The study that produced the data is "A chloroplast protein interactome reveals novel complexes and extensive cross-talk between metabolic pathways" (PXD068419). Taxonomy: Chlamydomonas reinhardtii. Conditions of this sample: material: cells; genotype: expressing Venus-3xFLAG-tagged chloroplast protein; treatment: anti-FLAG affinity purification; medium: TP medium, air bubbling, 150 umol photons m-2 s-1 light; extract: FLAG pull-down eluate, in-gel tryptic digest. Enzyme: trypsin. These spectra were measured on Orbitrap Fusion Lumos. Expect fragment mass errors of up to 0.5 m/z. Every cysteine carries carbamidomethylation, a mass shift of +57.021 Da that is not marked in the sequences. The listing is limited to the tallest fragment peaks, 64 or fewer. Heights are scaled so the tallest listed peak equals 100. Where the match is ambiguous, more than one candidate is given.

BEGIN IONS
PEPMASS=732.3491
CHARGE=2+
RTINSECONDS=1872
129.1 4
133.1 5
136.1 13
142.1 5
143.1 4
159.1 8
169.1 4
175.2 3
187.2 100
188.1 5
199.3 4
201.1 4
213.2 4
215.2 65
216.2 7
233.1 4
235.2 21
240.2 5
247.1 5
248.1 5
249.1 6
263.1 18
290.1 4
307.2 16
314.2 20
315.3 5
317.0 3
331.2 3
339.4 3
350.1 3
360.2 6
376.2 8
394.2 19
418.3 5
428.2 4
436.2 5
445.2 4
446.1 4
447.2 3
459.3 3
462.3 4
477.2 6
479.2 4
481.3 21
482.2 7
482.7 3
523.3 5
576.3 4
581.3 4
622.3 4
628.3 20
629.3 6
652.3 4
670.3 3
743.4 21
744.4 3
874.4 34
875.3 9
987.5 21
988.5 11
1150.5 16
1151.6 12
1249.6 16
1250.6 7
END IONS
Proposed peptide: TIVYIMDFSSCK
Certainty: 99%
Also possible: none
Modifications: only the fixed ones | Formula: C65H102N14O20S2 | Calculated mass: 1462.6836 Da | Error: +0.0 ppm | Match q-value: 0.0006 | Neutral mass: 1462.684 Da | Order not shown by the fragments: T1-I2, C11-K12
Peak identities:
129.1 y1-H2O
136.1 imm(Y)
187.2 a2
215.2 b2
290.1 y2-NH3
307.2 y2
314.2 b3
376.2 y3-H2O
394.2 y3
459.3 b4-H2O
477.2 b4
481.3 y4
482.2 y4 13C
628.3 y5
629.3 y5 13C
743.4 y6
744.4 y6 13C
874.4 y7
875.3 y7 13C
987.5 y8
988.5 y8 13C
1150.5 y9
1151.6 y9 13C
1249.6 y10
1250.6 y10 13C